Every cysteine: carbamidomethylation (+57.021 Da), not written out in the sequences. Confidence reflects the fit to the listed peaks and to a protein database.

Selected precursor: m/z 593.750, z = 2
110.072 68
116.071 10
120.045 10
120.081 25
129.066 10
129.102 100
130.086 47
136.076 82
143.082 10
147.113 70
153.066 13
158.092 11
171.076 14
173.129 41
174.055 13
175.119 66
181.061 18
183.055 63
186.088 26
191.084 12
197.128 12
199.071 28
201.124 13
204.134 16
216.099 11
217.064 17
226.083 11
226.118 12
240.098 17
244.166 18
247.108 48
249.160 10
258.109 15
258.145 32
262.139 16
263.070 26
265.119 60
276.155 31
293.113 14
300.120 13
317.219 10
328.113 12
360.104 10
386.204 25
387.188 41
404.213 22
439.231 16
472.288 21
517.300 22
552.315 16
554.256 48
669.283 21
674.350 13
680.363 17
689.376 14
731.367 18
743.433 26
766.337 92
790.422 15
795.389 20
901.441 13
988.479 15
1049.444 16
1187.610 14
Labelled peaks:
ion	m/z
y(1)	147.113
y(2)	276.155
y(3)	404.213
y(4)	517.300
y(5)	680.363
y(6)	795.389
b(2)	263.070
y(1)-H2O	129.102
y(1)-NH3	130.086
y(2)-H2O	258.145
y(3)-H2O	386.204
y(3)-NH3	387.188
b(2)-CH4SO	199.071
b(3)-CH4SO	328.113
int DED	360.104
imm(Y)	136.076
Candidate peptides:
1. M[+15.9949]DEDYIQEK	firm
PTMs: oxidation on M1; Elemental formula: C49H75N11O21S; Theoretical neutral mass: 1185.4860 Da; Explained intensity: 35%; Source protein: Protein HGH1 homolog (LOC118280976, A0A9R0DJQ3); Measured neutral mass: 1185.485 Da; Order not fixed by the main ion series: M1-D2

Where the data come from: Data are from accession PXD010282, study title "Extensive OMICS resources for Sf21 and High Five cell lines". Species in the dataset: Spodoptera frugiperda and Trichoplusia ni. Experimental condition: strain: Sf21; material: cells; extract: tryptic peptides, high pH reversed-phase prefractionated; method: MaxQuant Andromeda peak list, HCD FTMS. Protein digestion was performed with trypsin. Multiply charged fragments may be listed at their singly charged m/z, since the data were charge-deconvoluted.